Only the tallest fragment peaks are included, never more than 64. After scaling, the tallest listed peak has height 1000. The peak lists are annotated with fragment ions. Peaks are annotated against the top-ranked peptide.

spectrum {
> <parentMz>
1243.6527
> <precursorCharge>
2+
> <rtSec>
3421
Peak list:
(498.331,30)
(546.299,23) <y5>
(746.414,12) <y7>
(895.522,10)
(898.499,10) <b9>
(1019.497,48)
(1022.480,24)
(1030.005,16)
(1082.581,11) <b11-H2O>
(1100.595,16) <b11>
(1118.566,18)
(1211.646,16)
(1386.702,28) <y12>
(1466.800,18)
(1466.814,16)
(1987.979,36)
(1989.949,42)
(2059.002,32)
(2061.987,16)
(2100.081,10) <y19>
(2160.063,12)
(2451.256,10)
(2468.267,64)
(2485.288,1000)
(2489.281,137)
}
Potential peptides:
1. LSSVLNGNLTTPLDWETVSNVAR	60%
Probable second peptide in the scan: TLIVAPQTAGC[+57.0215]VGVVPM[+15.9949]QC[+57.0215]LQVK (2+, m/z 1243.15): 498.331: b5, 895.522: b9, 1019.497: y8, 1118.566: y9, 1211.646: b12, 1466.800: b15, 1987.979: y18, 2059.002: y19

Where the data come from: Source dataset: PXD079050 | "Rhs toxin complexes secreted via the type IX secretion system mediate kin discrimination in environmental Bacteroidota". The sample derives from Chryseobacterium nematophagum. Conditions of this sample: material: culture supernatant (secreted proteins); genotype: wild type; time: overnight culture; extract: TCA precipitation. Digestion: trypsin. The data come from timsTOF HT.